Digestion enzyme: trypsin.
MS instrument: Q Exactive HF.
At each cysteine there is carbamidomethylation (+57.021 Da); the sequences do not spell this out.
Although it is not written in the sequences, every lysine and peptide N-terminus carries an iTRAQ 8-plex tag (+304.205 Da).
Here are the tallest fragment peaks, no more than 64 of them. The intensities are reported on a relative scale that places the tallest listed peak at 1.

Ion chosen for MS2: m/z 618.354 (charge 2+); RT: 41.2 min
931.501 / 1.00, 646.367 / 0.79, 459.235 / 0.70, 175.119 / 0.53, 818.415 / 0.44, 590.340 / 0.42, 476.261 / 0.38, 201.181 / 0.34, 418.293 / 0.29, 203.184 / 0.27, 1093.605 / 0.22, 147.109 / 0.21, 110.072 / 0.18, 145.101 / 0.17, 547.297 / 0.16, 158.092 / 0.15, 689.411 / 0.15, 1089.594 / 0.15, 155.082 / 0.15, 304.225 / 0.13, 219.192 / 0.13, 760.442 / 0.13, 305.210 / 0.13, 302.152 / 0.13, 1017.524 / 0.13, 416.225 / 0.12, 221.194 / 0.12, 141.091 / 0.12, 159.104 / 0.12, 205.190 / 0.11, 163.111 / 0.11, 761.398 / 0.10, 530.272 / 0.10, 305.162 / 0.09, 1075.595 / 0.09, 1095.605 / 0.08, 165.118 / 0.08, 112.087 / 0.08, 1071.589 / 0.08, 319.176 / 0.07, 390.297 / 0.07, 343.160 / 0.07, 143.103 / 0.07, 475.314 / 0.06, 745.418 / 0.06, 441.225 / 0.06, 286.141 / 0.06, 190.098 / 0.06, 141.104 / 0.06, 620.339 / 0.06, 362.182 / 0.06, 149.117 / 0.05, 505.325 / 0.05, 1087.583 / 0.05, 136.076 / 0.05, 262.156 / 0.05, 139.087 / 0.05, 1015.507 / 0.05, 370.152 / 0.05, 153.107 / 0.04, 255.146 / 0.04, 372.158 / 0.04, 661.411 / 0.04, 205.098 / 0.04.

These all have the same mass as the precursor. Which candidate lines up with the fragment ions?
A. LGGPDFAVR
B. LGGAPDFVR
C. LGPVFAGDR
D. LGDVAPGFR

D = LGDVAPGFR.

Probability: 0.99
Ion assignments:
646.37 y6
459.24 y4-NH3
175.12 y1
818.42 y8
590.34 b3
476.26 y4
418.29 b1
547.30 y5
158.09 y1-NH3
689.41 b4
155.08 int. PG
760.44 b5
305.21 cleaved tag
761.40 y7
530.27 y5-NH3
305.16 y2-NH3
112.09 imm R-NH3
390.30 a1
343.16 int. GDVA
475.31 b2
286.14 int. DVA
362.18 y3-NH3
205.10 int. GF